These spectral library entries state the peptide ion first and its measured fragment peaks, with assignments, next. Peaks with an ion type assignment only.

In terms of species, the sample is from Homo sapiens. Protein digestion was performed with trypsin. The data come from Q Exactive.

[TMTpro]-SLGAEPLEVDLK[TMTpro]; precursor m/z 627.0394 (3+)
340.19|2050 [int(EPL)]
392.25|191 [b1]
439.25|139 [int(PLEV)]
451.32|3674 [y1]
505.33|220 [b2]
554.28|735 [int(PLEVD)]
562.35|427 [b3]
564.40|1915 [y2]
605.39|164 [a4]
633.39|1816 [b4]
661.42|112 [y3-H2O]
679.43|2937 [y3]
734.44|453 [a5]
744.42|209 [b5-H2O]
762.43|10000 [b5]
778.50|1633 [y4]
907.54|938 [y5]
972.56|428 [b7]
1101.61|928 [b8]
ID confidence: firm, 99%

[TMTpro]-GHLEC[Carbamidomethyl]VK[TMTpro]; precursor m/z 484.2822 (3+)
305.21|1247 [cleaved tag]
451.32|10000 [y1]
471.30|1335 [a2]
499.29|8423 [b2]
550.39|3730 [y2]
584.38|571 [a3]
612.38|785 [b3]
710.42|4692 [y3]
741.42|1042 [b4]
839.46|1517 [y4]
ID confidence: firm, 99%

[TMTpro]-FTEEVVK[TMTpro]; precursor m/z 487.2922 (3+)
305.21|490 [cleaved tag]
451.32|8213 [y1]
535.32|558 [b2-H2O]
550.39|5977 [y2]
553.33|797 [b2]
649.45|605 [y3]
682.37|3237 [b3]
783.42|593 [a4]
811.41|10000 [b4]
910.48|3057 [b5]
ID confidence: firm, 99%

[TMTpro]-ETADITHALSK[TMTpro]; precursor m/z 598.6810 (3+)
305.21|1123 [cleaved tag]
423.23|327 [int(ITHA)]
434.26|647 [b1]
451.32|6250 [y1]
538.35|7646 [y2]
572.30|1545 [b8++]
606.34|420 [b3]
628.85|375 [b9++]
651.44|9688 [y3]
721.37|6968 [b4]
722.47|7930 [y4]
834.45|4009 [b5]
859.54|946 [y5]
917.49|3398 [b6-H2O]
935.50|10000 [b6]
ID confidence: firm, 99%

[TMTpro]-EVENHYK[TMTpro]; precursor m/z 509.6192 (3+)
434.25|1545 [b1]
451.32|10000 [y1]
533.32|957 [b2]
614.38|8755 [y2]
662.37|3923 [b3]
776.41|8940 [b4]
ID confidence: firm, 99%

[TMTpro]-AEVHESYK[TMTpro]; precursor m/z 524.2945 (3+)
451.32|4316 [y1]
505.29|5903 [b2]
576.36|920 [a3]
604.36|10000 [b3]
614.38|2559 [y2]
701.41|8481 [y3]
741.42|896 [b4]
812.45|1360 [y4-H2O]
830.46|5103 [y4]
ID confidence: firm, 99%